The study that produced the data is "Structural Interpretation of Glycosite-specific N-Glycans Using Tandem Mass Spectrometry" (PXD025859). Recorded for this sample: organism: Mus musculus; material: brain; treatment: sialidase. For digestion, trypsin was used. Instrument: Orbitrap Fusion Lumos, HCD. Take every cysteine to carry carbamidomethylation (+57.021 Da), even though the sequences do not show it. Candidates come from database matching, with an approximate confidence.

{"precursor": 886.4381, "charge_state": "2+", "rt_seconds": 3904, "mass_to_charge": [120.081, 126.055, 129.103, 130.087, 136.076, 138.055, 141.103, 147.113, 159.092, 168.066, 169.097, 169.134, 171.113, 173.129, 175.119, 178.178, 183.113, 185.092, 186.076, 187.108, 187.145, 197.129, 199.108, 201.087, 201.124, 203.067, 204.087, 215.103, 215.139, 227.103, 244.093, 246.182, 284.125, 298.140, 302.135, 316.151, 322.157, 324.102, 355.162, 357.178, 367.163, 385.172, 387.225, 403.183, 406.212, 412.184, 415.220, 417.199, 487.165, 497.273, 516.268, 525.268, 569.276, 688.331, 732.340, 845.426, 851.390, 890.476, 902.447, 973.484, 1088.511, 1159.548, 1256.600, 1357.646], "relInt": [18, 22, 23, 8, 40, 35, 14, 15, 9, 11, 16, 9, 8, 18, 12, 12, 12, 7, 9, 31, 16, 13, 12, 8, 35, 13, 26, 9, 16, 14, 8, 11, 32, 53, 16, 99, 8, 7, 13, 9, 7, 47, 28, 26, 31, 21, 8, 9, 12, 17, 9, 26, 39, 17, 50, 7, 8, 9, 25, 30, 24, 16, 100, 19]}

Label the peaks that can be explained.
y1 +K = 147.11; y2 +V = 246.18; y3 +C = 406.21; y4 +Y = 569.28; y5 +Y = 732.34; y6 +I = 845.43; y7 +G = 902.45; y8 +A = 973.48; y9 +D = 1088.51; y10 +A = 1159.55; y11 +P = 1256.60; y12 +T = 1357.65; b2 +IS = 201.12; b3 +N(+0.98) = 316.15; b4 +V = 415.22; b5 +T = 516.27; y1-H2O = 129.10; y1-NH3 = 130.09; b2-H2O = 183.11; b3-H2O = 298.14; a2 = 173.13; a4 = 387.23; internal PA-CO = 141.10; internal PA = 169.10; internal GI = 171.11; internal N(+0.98)V-CO = 187.11; internal TP = 199.11; internal SN(+0.98) = 203.07; internal N(+0.98)V = 215.10; internal DAG = 244.09; internal PAD = 284.13; internal SN(+0.98)V = 302.14; internal YC = 324.10; internal PADA = 355.16; internal DAGI = 357.18; internal TPAD = 385.17; internal SN(+0.98)VT = 403.18; internal PADAG = 412.18; internal YYC = 487.17; internal PADAGI = 525.27; immonium Y = 136.08

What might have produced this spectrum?
  ISN(+0.98)VTPADAGIYYCVK, 0.99

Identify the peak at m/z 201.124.
Ion: b2. m/z: 201.124. Corresponds to the first 2 residues (IS), charge 1+.